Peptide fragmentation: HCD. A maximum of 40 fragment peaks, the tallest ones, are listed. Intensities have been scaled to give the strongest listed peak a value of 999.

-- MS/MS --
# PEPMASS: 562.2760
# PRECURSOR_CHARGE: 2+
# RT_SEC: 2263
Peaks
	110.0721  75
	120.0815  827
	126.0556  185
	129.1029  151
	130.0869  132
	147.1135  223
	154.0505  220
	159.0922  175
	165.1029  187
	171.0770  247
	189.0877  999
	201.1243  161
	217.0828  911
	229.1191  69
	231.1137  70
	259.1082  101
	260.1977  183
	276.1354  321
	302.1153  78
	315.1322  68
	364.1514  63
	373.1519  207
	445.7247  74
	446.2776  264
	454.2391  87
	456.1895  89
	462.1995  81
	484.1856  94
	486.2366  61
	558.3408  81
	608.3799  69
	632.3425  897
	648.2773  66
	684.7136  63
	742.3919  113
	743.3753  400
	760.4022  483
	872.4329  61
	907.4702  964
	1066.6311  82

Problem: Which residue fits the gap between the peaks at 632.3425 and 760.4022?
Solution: Observed difference: 128.0597. Matching residue: glutamine (Q). Residue mass: 128.0586.

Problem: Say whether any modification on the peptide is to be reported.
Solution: Negative.

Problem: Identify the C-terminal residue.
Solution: It is lysine (K).

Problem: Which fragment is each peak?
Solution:
y1 +K 147.1135
y2 +L 260.1977
y3 +W 446.2776
y5 +AD 632.3425
y6 +Q 760.4022
y7 +F 907.4702
y7++ 454.2391
b2 +SE 217.0828
b3 +F 364.1514
y1-H2O 129.1029
y1-NH3 130.0869
y6-H2O 742.3919
y6-NH3 743.3753
y7-NH3++ 445.7247
a2 189.0877
internal FQ 276.1354
internal DW 302.1153
internal QAD 315.1322
internal ADW 373.1519
internal FQAD 462.1995
internal ADWL 486.2366
Imm-F 120.0815
Imm-W 159.0922

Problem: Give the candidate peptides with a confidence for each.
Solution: SEFQADWLK (prob. 0.99)

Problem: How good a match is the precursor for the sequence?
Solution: Calculated m/z: 562.2746; error: +2.6 ppm.

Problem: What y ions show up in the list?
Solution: y1, y2, y3, y5, y6 and y7.

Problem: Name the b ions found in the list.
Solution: b2 and b3.

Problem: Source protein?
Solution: Gamma-butyrobetaine dioxygenase (BBOX1, O75936), residues 84 to 92.